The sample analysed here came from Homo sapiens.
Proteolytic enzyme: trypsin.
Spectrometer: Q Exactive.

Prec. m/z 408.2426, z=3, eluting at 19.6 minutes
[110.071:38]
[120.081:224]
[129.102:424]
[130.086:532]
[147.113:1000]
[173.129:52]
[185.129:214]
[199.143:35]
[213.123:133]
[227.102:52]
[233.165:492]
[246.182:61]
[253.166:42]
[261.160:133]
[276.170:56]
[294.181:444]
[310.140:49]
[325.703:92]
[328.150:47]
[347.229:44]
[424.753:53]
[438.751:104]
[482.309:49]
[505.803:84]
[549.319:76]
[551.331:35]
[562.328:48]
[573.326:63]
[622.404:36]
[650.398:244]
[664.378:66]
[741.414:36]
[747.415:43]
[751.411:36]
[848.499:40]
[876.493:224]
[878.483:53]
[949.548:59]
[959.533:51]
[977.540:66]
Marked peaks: y1-18 (129.102); y1-17 (130.086); y1 (147.113); a2 (185.129); b2 (213.123); internal PE (227.102); y2 (246.182); internal PET-18 (310.140); b6^2 (325.703); internal PET (328.150); y3 (347.229); b8^2 (438.751); b4 (482.309); y9^2 (505.803); y10^2 (549.319); y5 (573.326); a6 (622.404); b6 (650.398); y7 (741.414); a8 (848.499); b8 (876.493); a9 (949.548); b9-18 (959.533); b9 (977.540)
Proposed peptide: (+26.02)-VSIRPAPETVK
ID confidence: favoured
Neutral mass: 1221.706 Da